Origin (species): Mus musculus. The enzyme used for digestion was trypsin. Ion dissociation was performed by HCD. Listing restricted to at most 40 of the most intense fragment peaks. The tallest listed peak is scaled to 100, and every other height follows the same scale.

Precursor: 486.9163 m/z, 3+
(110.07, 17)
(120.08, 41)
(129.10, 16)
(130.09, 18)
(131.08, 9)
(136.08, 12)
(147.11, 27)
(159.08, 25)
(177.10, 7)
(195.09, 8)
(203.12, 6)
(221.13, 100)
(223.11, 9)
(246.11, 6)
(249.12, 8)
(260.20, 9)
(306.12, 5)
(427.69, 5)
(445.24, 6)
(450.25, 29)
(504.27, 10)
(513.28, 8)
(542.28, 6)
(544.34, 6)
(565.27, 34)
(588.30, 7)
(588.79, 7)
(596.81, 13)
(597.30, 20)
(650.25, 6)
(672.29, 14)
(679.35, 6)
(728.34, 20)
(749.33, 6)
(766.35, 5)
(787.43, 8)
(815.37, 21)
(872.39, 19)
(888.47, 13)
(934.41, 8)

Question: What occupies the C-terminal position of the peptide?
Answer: Residue: lysine (K).

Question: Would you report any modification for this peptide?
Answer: None.

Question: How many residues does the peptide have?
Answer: Length: 13 residues.

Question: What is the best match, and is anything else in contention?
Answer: TFQGHTNEVNAIK (confidence 99%)

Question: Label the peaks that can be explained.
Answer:
ion	m/z
a2	221.13
F immonium	120.08
y1	147.11
y11-NH3++	597.30
y1-NH3	130.09
H immonium	110.07
y1-H2O	129.10
y11-H2O++	596.81
y8	888.47
y9-H2O++	504.27
y2	260.20
y9++	513.28
y7	787.43
internal-GH	195.09
b2	249.12
y12++	679.35
y5	544.34

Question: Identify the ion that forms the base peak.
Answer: Assignment for m/z 221.13: a2, i.e. the first 2 residues (TF), charge 1+, minus CO.

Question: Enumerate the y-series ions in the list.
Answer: y1, y2, y5, y7, y8, y9 and y12.

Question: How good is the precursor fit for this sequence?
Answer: Theoretical m/z 486.9160; mass error +0.5 ppm.

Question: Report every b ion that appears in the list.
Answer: b2.